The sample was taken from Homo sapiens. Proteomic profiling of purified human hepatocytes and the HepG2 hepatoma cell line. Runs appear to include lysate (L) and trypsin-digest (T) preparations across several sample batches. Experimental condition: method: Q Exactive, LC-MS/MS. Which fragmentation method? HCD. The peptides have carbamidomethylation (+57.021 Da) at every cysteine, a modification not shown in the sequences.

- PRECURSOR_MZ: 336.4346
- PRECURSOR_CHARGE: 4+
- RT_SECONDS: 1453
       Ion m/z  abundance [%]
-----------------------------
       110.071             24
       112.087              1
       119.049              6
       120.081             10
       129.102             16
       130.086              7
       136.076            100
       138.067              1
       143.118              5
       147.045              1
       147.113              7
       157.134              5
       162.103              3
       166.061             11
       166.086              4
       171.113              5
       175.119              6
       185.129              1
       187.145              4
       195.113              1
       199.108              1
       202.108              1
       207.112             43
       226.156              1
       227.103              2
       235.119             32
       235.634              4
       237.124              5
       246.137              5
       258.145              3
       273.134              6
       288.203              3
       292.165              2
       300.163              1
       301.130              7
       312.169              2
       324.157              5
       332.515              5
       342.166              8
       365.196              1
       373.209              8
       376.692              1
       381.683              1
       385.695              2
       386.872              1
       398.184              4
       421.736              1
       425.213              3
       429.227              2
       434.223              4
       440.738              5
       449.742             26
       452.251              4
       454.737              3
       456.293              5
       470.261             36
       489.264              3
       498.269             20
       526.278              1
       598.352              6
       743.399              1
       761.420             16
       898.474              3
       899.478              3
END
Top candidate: LAYPHYKPPEK - 99%
Mods: none; Molecular formula: C65H95N15O16; Theoretical neutral mass: 1341.7081 Da; Intensity explained: 71%; Backbone bonds with an ion: 8 of 10; Organism: Homo sapiens; Residues the ladder does not order: L1-A2, P9-E10
Matched peaks:
110.071,Imm-H
129.102,y1-H2O
130.086,y1-NH3
136.076,Imm-Y
147.113,y1
157.134,a2
185.129,b2
195.113,int(PP)
199.108,int(PE-CO)
226.156,int(KP)
227.103,int(PE)
235.119,int(PH)
235.634,y4^2
258.145,y2-H2O
273.134,int(HY-CO)
292.165,int(YK)
300.163,y7^3
301.130,int(HY)
324.157,int(PPE)
332.515,y8^3
373.209,y3
386.872,y9^3
398.184,int(YPH)
429.227,int(HYK)
440.738,y7-H2O^2
449.742,y7^2
452.251,y4-H2O
470.261,y4
489.264,y8-H2O^2
498.269,y8^2
526.278,int(PHYK)
598.352,y5
761.420,y6
898.474,y7
899.478,y7+i